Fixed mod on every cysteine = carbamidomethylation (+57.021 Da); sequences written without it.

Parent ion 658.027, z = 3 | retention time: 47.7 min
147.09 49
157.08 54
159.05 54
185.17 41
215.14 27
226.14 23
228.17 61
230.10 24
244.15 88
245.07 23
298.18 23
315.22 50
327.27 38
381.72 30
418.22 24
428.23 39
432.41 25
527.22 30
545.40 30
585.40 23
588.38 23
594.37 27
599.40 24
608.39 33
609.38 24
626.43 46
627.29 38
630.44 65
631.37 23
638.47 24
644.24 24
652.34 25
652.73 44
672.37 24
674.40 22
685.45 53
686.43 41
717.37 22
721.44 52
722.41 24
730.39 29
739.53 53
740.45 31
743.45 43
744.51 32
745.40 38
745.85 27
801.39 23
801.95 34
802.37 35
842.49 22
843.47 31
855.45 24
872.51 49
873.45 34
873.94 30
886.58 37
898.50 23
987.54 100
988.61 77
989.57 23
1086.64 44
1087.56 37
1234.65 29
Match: EKAPSIIFVDEIDSIAPK - 99%
Molecular formula: C90H146N20O29; Theoretical neutral mass: 1971.0565 Da; Precursor neutral mass: 1971.059 Da
Peak annotations: 147.09 is y1, 215.14 is y4++, 226.14 is y2-H2O, 230.10 is a2, 244.15 is y2, 298.18 is y3-NH3, 315.22 is y3, 428.23 is y4, 608.39 is b6-H2O or y11-H2O++, 626.43 is b6, 630.44 is y6, 631.37 is y6 13C, 652.34 is precursor-H2O+++, 721.44 is b7-H2O or y13-H2O++, 730.39 is y13++, 739.53 is b7, 740.45 is b7 13C, 743.45 is y7, 855.45 is y8-NH3, 872.51 is y8, 873.45 is y8 13C, 886.58 is b8, 987.54 is y9, 988.61 is y9 13C, 1086.64 is y10, 1087.56 is y10 13C

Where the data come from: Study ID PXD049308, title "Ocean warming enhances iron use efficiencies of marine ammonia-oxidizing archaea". Sample species: Nitrosopumilus maritimus SCM1. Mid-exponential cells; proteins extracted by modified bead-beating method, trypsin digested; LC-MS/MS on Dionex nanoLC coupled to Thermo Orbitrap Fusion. Experimental condition: strain: SCM1; material: whole cells; medium: trace metal clean medium with 1 mM ammonia. The proteins were cleaved with trypsin. Acquired on Orbitrap Fusion. Low-resolution MS/MS; allow 0.5 m/z on fragment masses.